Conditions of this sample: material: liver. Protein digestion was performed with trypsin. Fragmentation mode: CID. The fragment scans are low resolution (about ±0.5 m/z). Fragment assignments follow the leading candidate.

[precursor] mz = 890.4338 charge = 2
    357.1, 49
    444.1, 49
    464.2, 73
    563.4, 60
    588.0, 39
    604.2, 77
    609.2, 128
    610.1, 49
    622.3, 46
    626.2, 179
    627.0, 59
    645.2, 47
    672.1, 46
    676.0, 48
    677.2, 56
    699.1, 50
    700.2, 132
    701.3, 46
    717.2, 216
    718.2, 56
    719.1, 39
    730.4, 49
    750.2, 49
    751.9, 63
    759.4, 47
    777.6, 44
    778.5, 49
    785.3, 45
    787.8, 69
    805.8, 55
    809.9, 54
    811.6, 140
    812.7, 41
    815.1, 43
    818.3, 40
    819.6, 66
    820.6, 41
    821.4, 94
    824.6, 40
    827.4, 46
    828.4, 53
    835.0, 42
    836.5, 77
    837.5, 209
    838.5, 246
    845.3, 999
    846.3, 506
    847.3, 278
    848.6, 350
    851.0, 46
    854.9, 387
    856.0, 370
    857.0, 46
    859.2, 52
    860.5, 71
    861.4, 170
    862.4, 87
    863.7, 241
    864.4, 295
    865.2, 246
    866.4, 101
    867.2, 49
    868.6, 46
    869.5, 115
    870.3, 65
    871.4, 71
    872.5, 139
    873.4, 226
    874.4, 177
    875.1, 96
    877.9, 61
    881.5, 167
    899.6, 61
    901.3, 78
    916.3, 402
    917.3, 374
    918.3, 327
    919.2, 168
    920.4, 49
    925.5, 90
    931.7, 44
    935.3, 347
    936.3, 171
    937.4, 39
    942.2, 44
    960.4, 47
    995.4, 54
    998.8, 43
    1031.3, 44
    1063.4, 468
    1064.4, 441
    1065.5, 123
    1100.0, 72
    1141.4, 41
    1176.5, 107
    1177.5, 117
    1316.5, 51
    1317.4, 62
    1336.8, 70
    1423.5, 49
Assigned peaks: 845.3 = y8 | 846.3 = y8 iso1 | 1063.4 = y10 | 916.3 = y9 | 935.3 = b8 | 864.4 = b7 | 717.2 = b6 | 936.3 = b8 iso1 | 881.5 = precursor-H2O 2+ | 1176.5 = y11 | 604.2 = b5 | 464.2 = y4 | 718.2 = b6 iso1 | 677.2 = y6 | 1316.5 = b12 | 699.1 = b6-H2O | 1423.5 = y13 | 357.1 = b3 | 444.1 = b4 | 827.4 = y8-H2O
Suggested sequence: (+57.02)-LGESC(+57.02)IFAPANVTSEK, probability 0.35; or LGE(+57.02)SC(+57.02)IFAPANVTSEK, probability 0.25
Positional isomers that this scan does not fully resolve.
Precursor neutral mass: 1778.853 Da